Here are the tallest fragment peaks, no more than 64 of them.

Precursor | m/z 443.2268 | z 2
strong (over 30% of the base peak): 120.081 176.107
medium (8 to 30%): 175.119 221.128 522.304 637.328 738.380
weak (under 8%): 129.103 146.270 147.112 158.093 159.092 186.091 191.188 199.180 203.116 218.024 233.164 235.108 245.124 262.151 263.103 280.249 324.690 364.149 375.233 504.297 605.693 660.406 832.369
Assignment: FTDFLSR
Chance of being right: 0.99
Mods: none; Calculated mass: 884.4392 Da; Mass error: -0.2 ppm; Matched intensity: 73%; Backbone bonds with an ion: 6 of 6; Order not shown by the fragments: none
Annotation:
120.081	F immonium
522.304	y4
637.328	y5
175.119	y1
738.380	y6
221.128	a2
158.093	y1-NH3
245.124	y2-NH3
262.151	y2
235.108	internal-DF-CO
263.103	internal-DF
375.233	y3
364.149	b3
504.297	y4-H2O

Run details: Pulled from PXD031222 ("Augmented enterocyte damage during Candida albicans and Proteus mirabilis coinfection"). Species in the dataset: Candida albicans and Proteus mirabilis HI4320. Recorded for this sample: strain: HI4320; medium: KBM cell culture medium; treatment: none (unconditioned medium); time: 5 h. Proteins were digested with trypsin. Acquired on Q Exactive HF.